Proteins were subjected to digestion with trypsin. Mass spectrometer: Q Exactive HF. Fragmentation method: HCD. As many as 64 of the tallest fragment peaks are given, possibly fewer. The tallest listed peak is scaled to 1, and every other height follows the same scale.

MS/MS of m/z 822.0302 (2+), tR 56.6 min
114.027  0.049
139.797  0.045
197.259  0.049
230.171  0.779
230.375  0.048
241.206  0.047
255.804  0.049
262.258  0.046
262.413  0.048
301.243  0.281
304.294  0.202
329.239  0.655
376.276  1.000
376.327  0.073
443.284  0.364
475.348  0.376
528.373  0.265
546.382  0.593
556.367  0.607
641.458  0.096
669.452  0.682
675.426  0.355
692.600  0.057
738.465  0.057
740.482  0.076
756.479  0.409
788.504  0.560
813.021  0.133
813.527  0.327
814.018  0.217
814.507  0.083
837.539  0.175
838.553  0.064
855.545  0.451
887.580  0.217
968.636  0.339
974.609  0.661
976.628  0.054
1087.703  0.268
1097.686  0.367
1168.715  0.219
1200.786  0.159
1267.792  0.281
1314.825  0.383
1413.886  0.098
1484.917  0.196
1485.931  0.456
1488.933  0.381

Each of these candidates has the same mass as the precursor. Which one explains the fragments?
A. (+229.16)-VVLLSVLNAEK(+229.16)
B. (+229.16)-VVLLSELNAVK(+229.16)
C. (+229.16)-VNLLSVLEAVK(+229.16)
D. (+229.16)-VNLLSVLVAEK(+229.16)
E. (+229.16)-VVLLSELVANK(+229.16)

Final answer: C, (+229.16)-VNLLSVLEAVK(+229.16). Totals of matched b and y ions: 4 for A, 8 for B, 20 for C, 16 for D and 4 for E.

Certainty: 99%
Ion assignments: 376.276 y1+ +K(+229.16) | 475.348 y2+ +V | 546.382 y3+ +A | 675.426 y4+ +E | 788.504 y5+ +L | 887.580 y6+ +V | 974.609 y7+ +S | 1087.703 y8+ +L | 1200.786 y9+ +L | 1314.825 y10+ +N | 329.239 b1+ +(+229.16)-V | 443.284 b2+ +N | 556.367 b3+ +L | 669.452 b4+ +L | 756.479 b5+ +S | 855.545 b6+ +V | 968.636 b7+ +L | 1097.686 b8+ +E | 1168.715 b9+ +A | 1267.792 b10+ +V | 738.465 b5-H2O+ | 837.539 b6-H2O+ | 301.243 a1+ | 528.373 a3+ | 641.458 a4+ | 813.021 parent-H2O++ | 813.527 parent-NH3++ | 230.171 whole tag